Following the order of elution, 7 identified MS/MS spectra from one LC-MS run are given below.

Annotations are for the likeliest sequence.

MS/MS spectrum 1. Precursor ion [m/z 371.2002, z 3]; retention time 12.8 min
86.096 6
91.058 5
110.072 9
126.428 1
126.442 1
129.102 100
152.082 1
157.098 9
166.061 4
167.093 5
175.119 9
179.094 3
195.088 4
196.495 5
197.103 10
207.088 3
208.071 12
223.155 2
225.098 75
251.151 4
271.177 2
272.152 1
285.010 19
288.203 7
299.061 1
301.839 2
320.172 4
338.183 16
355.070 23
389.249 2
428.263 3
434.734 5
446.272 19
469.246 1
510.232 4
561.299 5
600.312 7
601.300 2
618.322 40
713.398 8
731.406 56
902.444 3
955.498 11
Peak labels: {"y1 +R": 175.12, "y2 +L": 288.20, "y3 +T": 389.25, "y4 +G": 446.27, "y5 +D": 561.30, "y6 +G": 618.32, "y7 +L": 731.41, "y8++ +H": 434.73, "y9 +S": 955.50, "b2 +GV": 157.10, "b10++": 469.25, "y2-NH3": 271.18, "y4-H2O": 428.26, "y5-H2O++": 272.15, "y6-H2O": 600.31, "y6-NH3": 601.30, "y7-H2O": 713.40, "a2": 129.10, "int. SH-CO": 197.10, "int. SH-H2O": 207.09, "int. HL-CO": 223.16, "int. SH": 225.10, "int. HL": 251.15, "int. SHL-H2O": 320.17, "int. SHL": 338.18, "Imm-L/I": 86.10, "Imm-H": 110.07}
Ranking:
* GVSHLGDGTLR (99%)
Bond coverage: 9 of 10; Species: Sordaria macrospora

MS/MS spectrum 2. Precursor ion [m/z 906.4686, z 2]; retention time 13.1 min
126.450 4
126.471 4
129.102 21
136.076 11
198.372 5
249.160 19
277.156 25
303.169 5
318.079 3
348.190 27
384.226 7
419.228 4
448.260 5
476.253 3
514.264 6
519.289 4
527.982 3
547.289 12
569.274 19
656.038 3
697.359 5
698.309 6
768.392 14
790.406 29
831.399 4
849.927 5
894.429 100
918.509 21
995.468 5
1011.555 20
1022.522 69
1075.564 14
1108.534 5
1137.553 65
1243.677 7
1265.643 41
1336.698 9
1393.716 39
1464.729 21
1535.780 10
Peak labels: {"y5": 569.27, "y6 +E": 698.31, "y8 +PV": 894.43, "y9 +K": 1022.52, "y10 +D": 1137.55, "y11 +K": 1265.64, "y12 +A": 1336.70, "y13 +G": 1393.72, "y13++": 697.36, "y14 +A": 1464.73, "y15 +A": 1535.78, "y15++": 768.39, "y16++ +Y": 849.93, "b2 +LY": 277.16, "b3 +A": 348.19, "b4 +A": 419.23, "b5 +G": 476.25, "b6 +A": 547.29, "b8 +KD": 790.41, "b9 +K": 918.51, "b12 +PVE": 1243.68, "a2": 249.16, "a6": 519.29, "Imm-Y": 136.08}
Ranking:
* LYAAGAKDKPVEYSGSR (99%)
Bond coverage: 11 of 16; Species: Sordaria macrospora

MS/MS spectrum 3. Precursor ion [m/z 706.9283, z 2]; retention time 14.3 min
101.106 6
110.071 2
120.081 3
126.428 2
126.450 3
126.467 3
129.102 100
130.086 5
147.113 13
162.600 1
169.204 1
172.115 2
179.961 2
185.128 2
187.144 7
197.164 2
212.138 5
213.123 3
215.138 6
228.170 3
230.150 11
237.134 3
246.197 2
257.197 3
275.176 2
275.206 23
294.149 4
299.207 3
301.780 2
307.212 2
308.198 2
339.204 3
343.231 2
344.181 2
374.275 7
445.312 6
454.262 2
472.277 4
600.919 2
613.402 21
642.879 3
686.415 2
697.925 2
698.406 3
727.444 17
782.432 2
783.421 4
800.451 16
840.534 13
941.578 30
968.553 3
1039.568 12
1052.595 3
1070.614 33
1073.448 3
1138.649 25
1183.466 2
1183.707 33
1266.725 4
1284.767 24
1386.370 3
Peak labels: {"y1 +K": 147.11, "y2 +K": 275.21, "y3 +V": 374.28, "y4 +A": 445.31, "y6 +PA": 613.40, "y7 +N": 727.44, "y8 +L": 840.53, "y9 +T": 941.58, "y10 +E": 1070.61, "y11 +I": 1183.71, "y12 +T": 1284.77, "y12++": 642.88, "b2 +KT": 230.15, "b3 +I": 343.23, "b4 +E": 472.28, "b6 +TL": 686.42, "b7 +N": 800.45, "b9 +PA": 968.55, "b10 +A": 1039.57, "b11 +V": 1138.65, "b12 +K": 1266.73, "y1-H2O": 129.10, "y1-NH3": 130.09, "y2-H2O": 257.20, "y10-H2O": 1052.60, "b2-H2O": 212.14, "b2-NH3": 213.12, "b4-H2O": 454.26, "b7-H2O": 782.43, "b7-NH3": 783.42, "a1": 101.11, "precursor-H2O++": 697.93, "precursor-NH3++": 698.41, "int. TI-CO": 187.14, "int. TI": 215.14, "int. VK": 228.17, "int. AVK": 299.21, "int. PAAV": 339.20, "int. TIE": 344.18}
Ranking:
* KTIETLNPAAVKK (99%)
Bond coverage: 11 of 12; Species: Sordaria macrospora

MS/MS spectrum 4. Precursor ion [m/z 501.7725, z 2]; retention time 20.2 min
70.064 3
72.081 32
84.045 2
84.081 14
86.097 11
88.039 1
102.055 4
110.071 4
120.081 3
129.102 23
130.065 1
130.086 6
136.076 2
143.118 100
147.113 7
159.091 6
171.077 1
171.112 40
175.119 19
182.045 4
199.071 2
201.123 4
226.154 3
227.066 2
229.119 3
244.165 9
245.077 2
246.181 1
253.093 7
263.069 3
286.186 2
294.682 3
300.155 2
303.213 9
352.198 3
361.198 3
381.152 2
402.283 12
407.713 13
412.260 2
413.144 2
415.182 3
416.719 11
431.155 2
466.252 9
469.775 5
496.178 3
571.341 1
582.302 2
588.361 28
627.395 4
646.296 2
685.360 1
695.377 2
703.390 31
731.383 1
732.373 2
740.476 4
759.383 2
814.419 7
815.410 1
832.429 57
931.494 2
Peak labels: {"y1 +R": 175.12, "y2 +K": 303.21, "y3 +V": 402.28, "y4 +W": 588.36, "y4++": 294.68, "y5 +D": 703.39, "y5++": 352.20, "y6 +E": 832.43, "y6++": 416.72, "y7 +V": 931.49, "y7++": 466.25, "b2 +AV": 171.11, "b3 +E": 300.16, "b4 +D": 415.18, "y2-NH3": 286.19, "y6-H2O": 814.42, "y6-NH3": 815.41, "y6-H2O++": 407.71, "a2": 143.12, "int. VE-CO": 201.12, "int. ED-H2O": 227.07, "int. VE": 229.12, "int. ED": 245.08, "int. EDW-H2O": 413.14, "int. EDW": 431.16, "Imm-V": 72.08, "Imm-E-H2O": 84.05, "Imm-K-NH3": 84.08, "Imm-D": 88.04, "Imm-E": 102.06, "Imm-W": 159.09}
Ranking:
* AVEDWVKR (99%)
Bond coverage: 7 of 7; Species: Sordaria macrospora

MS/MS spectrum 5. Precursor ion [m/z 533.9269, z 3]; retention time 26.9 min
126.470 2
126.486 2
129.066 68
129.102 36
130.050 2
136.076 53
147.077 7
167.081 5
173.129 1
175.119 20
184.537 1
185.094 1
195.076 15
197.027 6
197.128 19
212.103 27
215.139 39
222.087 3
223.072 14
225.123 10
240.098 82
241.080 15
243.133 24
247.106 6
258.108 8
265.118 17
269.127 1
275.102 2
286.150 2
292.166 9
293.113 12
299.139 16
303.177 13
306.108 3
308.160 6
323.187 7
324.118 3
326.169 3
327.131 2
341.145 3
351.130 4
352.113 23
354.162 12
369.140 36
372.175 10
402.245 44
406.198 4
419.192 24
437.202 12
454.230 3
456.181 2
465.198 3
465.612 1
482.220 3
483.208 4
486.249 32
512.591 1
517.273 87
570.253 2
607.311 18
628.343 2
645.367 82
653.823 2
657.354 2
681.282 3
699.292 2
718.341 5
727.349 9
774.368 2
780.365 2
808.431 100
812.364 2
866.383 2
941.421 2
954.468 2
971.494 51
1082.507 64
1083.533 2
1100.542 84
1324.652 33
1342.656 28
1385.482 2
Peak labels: {"y1 +R": 175.12, "y2 +Q": 303.18, "y3 +V": 402.25, "y4 +D": 517.27, "y5 +K": 645.37, "y5++": 323.19, "y6 +Y": 808.43, "y7 +Y": 971.49, "y7++": 486.25, "y8 +E": 1100.54, "y9++ +I": 607.31, "y10 +E": 1342.66, "b2 +EQ": 258.11, "y2-NH3": 286.15, "y5-NH3": 628.34, "y7-NH3": 954.47, "y10-H2O": 1324.65, "y11-NH3++": 727.35, "b2-H2O": 240.10, "b2-NH3": 241.08, "b3-H2O": 369.14, "b4-H2O": 482.22, "b4-NH3": 483.21, "int. EI-CO": 215.14, "int. EI-H2O": 225.12, "int. EI": 243.13, "int. EY-CO": 265.12, "int. EY-H2O": 275.10, "int. YK": 292.17, "int. EY": 293.11, "int. YY-CO": 299.14, "int. YY": 327.13, "int. EIE-H2O": 354.16, "int. EIE": 372.18, "int. IEY": 406.20, "int. YYKD": 570.25, "Imm-Y": 136.08}
Ranking:
* EQEIEYYKDVQR (99%)
Bond coverage: 10 of 11; Species: Sordaria macrospora

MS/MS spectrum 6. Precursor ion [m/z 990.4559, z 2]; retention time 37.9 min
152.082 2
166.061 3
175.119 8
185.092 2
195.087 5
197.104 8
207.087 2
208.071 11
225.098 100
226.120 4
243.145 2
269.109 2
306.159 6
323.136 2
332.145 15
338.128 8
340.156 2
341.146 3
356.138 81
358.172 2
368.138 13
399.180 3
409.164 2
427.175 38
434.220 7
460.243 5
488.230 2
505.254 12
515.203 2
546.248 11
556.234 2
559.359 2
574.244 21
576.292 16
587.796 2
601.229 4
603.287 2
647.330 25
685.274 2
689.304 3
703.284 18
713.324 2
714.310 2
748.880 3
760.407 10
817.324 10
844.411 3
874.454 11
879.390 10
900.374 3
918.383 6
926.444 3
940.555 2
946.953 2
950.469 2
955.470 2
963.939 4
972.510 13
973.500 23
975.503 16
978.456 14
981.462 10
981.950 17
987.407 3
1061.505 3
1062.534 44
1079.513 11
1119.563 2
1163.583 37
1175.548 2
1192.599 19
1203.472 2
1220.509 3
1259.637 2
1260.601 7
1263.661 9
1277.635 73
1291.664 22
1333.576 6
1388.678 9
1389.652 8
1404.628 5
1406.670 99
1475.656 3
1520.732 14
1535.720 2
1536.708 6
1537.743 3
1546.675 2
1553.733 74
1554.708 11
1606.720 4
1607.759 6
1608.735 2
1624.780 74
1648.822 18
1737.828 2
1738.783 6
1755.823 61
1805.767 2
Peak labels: {"y1 +R": 175.12, "y2 +M": 306.16, "y3 +Q": 434.22, "y4 +A": 505.25, "y5 +A": 576.29, "y6 +A": 647.33, "y7 +I": 760.41, "y8 +N": 874.45, "y9 +T": 975.50, "y10 +S": 1062.53, "y11 +T": 1163.58, "y12 +N": 1277.64, "y13 +E": 1406.67, "y14 +F": 1553.73, "y15 +A": 1624.78, "y16 +M": 1755.82, "y17++ +H": 946.95, "b2 +SH": 225.10, "b3 +M": 356.14, "b4 +A": 427.18, "b5 +F": 574.24, "b6 +E": 703.28, "b7 +N": 817.32, "b8 +T": 918.38, "b11 +STN": 1220.51, "b12 +I": 1333.58, "b13 +A": 1404.63, "b14 +A": 1475.66, "b15 +A": 1546.68, "y4-NH3": 488.23, "y12-NH3": 1260.60, "y13-NH3": 1389.65, "y14-H2O": 1535.72, "y14-NH3": 1536.71, "y15-NH3": 1607.76, "y16-NH3": 1738.78, "b2-H2O": 207.09, "b3-H2O": 338.13, "b4-H2O": 409.16, "b5-H2O": 556.23, "b6-H2O": 685.27, "b8-H2O": 900.37, "b9-H2O": 987.41, "b11-NH3": 1203.47, "a2": 197.10, "a4": 399.18, "a5": 546.25, "precursor-H2O++": 981.46, "precursor-NH3++": 981.95, "int. HM": 269.11}
Ranking:
* SHMAFENTSTNIAAAQMR (99%)
Bond coverage: 17 of 17; Species: Sordaria macrospora
Apparently also in the isolation window: RTGNSSFEVTLVDNKPSE [z=2] - y3 332.15, y4 460.24, b6 603.29, b8 879.39, b10 1079.51, b11 1192.60, b12 1291.66, b14 1520.73, b15 1648.82

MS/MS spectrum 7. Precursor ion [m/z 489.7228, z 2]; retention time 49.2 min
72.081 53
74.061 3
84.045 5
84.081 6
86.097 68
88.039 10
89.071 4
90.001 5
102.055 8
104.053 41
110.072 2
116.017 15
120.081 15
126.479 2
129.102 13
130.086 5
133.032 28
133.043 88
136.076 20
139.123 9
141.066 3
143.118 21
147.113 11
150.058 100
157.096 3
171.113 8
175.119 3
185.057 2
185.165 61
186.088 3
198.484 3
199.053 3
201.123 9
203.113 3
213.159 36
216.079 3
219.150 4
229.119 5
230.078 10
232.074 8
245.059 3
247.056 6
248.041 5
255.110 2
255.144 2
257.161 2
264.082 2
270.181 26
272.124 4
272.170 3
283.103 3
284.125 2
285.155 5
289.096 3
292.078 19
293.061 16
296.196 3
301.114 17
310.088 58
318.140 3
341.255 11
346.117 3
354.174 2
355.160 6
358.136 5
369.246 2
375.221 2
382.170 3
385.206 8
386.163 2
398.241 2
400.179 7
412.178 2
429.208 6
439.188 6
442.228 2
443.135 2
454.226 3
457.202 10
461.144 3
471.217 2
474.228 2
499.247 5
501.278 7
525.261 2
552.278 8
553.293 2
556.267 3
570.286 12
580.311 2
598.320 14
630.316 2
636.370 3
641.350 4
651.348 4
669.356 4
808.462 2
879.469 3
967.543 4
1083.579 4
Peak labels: {"y1 +M": 150.06, "y2 +C(cam)": 310.09, "b2 +VL": 213.16, "b3 +G": 270.18, "b4 +V": 369.25, "b7 +DGG": 598.32, "b8 +A": 669.36, "y2-H2O": 292.08, "b7-H2O": 580.31, "b8-H2O": 651.35, "a2": 185.17, "a4": 341.26, "int. GV-CO": 129.10, "int. LG-CO": 143.12, "int. GV": 157.10, "int. LG": 171.11, "int. GGA": 186.09, "int. DGG": 230.08, "int. AC(cam)": 232.07, "int. GVD": 272.12, "int. GAC(cam)": 289.10, "int. DGGA": 301.11, "int. GGAC(cam)": 346.12, "int. LGVD": 385.21, "Imm-V": 72.08, "Imm-L/I": 86.10, "Imm-D": 88.04, "Imm-M": 104.05, "Imm-C(cam)": 133.04}
Ranking:
* VLGVDGGAC(cam)M (99%)
Bond coverage: 6 of 9; Species: Sordaria macrospora

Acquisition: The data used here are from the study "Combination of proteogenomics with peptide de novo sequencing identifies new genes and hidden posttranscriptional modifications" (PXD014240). The sample analysed here came from Sordaria macrospora. Sample details: strain: R19027 (wild type); genotype: wild type; genome: PRJNA391581; material: mycelium; time: 7 days; medium: BMM liquid medium; method: trypsin digestion, pH 8. Protein digestion was performed with trypsin.